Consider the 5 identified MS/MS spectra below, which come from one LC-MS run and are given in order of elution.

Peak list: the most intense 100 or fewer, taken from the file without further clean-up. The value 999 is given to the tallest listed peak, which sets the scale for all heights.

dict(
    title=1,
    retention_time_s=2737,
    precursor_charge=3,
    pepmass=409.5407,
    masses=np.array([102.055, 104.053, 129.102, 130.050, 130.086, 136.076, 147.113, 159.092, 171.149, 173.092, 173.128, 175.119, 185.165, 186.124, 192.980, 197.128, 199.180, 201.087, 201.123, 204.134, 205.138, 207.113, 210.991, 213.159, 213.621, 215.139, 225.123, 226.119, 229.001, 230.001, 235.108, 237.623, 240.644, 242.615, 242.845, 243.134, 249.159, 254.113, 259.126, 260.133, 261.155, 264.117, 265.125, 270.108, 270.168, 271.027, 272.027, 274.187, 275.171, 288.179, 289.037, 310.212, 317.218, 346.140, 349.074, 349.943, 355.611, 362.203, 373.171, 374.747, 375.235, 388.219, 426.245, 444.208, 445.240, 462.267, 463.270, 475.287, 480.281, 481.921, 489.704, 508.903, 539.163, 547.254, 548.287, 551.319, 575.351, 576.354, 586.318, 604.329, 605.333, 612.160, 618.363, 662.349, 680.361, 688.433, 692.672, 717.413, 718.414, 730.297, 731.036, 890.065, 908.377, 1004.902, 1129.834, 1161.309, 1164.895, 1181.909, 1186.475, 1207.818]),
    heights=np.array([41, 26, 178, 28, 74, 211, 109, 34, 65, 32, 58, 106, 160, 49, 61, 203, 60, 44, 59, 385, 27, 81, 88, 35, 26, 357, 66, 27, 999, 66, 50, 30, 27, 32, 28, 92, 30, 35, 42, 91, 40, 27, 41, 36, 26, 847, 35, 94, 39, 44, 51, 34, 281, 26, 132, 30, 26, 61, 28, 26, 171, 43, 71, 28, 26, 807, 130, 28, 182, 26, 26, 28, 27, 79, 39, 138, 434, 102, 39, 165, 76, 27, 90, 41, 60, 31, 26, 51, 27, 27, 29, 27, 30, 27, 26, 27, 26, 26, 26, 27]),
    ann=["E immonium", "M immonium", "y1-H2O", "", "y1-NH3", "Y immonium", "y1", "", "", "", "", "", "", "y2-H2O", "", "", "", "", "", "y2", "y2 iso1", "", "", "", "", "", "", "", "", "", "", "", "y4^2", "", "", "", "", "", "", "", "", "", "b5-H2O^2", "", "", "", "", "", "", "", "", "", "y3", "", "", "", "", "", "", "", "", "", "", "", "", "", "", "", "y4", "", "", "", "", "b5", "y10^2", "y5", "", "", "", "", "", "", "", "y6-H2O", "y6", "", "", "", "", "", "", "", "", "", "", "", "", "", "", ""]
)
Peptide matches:
1. MKDTAEAYLGK | 99%
Precursor mass error: -0.8 ppm
Backbone bonds with an ion: 7 of 10

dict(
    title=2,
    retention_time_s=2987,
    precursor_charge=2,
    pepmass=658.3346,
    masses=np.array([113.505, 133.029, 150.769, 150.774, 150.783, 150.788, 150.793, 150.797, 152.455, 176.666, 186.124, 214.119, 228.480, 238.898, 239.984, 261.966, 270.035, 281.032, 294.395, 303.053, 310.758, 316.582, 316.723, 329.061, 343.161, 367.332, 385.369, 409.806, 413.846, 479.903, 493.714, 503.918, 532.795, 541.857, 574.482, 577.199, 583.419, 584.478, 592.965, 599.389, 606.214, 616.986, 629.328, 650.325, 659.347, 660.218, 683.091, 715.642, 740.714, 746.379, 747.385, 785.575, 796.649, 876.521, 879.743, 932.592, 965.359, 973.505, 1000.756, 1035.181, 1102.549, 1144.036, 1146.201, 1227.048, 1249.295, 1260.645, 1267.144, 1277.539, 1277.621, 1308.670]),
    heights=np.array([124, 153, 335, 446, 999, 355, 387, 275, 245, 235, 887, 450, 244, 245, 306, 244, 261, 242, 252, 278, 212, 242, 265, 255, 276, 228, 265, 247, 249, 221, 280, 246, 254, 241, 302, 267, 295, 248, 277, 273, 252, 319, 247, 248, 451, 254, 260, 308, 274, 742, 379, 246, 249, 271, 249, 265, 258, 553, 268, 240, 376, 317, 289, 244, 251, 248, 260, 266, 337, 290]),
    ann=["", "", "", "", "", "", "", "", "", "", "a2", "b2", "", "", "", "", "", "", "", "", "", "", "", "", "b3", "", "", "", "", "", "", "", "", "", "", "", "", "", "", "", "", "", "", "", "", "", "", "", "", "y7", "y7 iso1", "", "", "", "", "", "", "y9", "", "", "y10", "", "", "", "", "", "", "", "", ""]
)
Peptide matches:
1. NVENLSGGELQR | 90%
Precursor mass error: +1.4 ppm
Backbone bonds with an ion: 3 of 11

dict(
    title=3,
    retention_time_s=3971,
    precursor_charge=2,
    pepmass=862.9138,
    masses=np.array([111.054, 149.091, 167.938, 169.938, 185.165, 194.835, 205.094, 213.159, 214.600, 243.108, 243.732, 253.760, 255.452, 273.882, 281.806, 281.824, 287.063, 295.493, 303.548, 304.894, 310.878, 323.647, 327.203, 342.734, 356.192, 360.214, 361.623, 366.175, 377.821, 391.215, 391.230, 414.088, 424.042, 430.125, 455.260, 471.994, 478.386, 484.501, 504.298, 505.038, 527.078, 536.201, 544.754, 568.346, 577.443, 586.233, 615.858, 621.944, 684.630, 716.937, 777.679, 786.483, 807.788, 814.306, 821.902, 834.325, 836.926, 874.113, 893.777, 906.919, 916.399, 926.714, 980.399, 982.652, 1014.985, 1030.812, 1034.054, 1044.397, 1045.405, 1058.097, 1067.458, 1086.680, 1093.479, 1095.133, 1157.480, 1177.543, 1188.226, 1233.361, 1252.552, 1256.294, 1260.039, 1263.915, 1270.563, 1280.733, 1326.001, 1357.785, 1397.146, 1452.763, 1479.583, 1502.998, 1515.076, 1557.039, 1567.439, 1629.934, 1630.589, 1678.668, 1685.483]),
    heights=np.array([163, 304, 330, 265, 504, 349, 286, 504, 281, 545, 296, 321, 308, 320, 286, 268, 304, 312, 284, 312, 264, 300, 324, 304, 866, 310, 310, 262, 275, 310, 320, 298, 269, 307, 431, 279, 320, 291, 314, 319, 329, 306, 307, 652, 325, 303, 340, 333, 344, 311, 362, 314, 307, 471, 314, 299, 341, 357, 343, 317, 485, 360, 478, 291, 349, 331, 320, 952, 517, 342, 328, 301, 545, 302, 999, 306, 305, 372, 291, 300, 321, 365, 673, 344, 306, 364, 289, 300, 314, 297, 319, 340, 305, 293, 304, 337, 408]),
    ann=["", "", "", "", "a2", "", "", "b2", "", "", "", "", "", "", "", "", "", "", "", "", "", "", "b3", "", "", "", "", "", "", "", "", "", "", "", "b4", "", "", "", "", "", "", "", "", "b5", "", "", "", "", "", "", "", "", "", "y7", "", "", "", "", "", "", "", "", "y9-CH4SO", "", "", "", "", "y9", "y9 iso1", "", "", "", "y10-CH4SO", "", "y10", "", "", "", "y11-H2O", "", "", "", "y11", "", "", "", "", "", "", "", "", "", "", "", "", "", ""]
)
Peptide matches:
1. VLNQLLTEM[Oxidation]DGM[Oxidation]NSK | 90%
Precursor mass error: +0.6 ppm
Backbone bonds with an ion: 6 of 14

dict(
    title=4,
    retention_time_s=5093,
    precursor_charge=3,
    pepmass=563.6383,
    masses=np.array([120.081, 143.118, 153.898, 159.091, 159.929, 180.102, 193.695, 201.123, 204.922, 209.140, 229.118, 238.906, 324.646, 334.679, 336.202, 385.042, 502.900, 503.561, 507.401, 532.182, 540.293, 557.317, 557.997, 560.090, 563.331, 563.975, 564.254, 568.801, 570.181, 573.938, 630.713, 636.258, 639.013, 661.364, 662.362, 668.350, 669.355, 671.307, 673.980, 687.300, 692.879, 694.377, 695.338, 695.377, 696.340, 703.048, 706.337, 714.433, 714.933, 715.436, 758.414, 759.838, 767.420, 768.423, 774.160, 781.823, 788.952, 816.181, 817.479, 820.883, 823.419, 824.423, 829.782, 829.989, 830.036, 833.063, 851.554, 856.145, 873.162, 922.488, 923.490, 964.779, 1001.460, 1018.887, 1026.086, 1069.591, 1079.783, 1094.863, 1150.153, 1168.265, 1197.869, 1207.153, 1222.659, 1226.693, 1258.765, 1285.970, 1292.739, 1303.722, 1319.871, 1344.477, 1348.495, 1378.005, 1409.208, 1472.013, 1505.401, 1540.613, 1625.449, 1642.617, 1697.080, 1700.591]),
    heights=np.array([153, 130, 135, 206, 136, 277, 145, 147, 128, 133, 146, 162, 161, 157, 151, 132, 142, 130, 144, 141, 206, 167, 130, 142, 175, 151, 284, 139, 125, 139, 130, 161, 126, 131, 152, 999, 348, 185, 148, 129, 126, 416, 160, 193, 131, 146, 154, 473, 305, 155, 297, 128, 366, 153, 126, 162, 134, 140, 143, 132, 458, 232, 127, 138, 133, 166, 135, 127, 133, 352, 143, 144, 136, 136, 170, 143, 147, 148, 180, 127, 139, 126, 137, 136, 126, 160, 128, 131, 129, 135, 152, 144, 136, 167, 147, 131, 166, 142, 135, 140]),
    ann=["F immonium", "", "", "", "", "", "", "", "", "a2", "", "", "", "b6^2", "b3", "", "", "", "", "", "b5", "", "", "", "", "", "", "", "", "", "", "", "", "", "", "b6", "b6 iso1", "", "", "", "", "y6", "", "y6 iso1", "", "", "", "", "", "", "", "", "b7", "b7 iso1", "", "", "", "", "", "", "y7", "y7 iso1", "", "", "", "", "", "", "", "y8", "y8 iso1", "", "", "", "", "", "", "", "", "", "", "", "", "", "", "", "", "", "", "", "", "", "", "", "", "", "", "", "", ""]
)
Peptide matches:
1. HVVFGQVVEGYEVVK | 90%
Precursor mass error: -0.2 ppm
Backbone bonds with an ion: 6 of 14

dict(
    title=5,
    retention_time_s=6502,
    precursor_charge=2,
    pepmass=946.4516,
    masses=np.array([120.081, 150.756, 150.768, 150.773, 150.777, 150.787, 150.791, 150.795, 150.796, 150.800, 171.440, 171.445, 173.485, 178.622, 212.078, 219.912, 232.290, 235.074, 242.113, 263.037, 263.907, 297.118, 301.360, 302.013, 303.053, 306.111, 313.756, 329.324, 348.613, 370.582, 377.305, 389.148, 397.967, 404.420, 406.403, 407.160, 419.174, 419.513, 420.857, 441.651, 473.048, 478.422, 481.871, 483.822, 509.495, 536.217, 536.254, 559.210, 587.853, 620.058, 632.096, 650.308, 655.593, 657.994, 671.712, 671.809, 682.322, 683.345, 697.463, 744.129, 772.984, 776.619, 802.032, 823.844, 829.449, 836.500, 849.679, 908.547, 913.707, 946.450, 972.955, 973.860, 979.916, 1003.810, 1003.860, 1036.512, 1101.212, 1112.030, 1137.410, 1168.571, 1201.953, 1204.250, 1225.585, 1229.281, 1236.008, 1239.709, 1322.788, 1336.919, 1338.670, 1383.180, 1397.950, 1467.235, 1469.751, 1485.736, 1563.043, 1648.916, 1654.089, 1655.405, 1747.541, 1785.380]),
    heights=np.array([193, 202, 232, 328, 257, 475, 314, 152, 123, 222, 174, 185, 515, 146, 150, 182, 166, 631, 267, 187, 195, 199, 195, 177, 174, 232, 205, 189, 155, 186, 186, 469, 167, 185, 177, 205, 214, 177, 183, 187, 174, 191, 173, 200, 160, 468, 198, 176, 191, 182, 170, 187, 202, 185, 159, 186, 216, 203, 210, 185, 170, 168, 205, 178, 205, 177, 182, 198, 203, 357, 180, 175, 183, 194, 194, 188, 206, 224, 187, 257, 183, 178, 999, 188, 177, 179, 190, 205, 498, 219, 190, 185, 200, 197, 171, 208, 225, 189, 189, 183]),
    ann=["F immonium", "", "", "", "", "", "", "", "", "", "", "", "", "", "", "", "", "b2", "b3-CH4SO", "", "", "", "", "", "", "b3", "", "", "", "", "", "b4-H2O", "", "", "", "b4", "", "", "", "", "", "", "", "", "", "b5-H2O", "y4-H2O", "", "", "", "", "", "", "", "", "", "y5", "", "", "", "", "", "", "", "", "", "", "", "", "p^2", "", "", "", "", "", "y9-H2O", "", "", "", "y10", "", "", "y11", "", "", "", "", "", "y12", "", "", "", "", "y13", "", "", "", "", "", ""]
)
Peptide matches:
1. M[Oxidation]SATFIGNSTAIQEMFK | 90%
Precursor mass error: +1.6 ppm
Backbone bonds with an ion: 7 of 16

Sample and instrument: In terms of species, the sample is from Chlamydomonas reinhardtii. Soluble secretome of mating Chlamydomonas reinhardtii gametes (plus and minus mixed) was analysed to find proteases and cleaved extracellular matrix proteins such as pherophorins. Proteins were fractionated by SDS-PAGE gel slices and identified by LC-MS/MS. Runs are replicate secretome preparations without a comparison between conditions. Experimental condition: material: soluble secretome of mating gametes; extract: SDS-PAGE gel slice, tryptic digest. The digestion used trypsin. The experiment used Orbitrap Fusion as its mass spectrometer.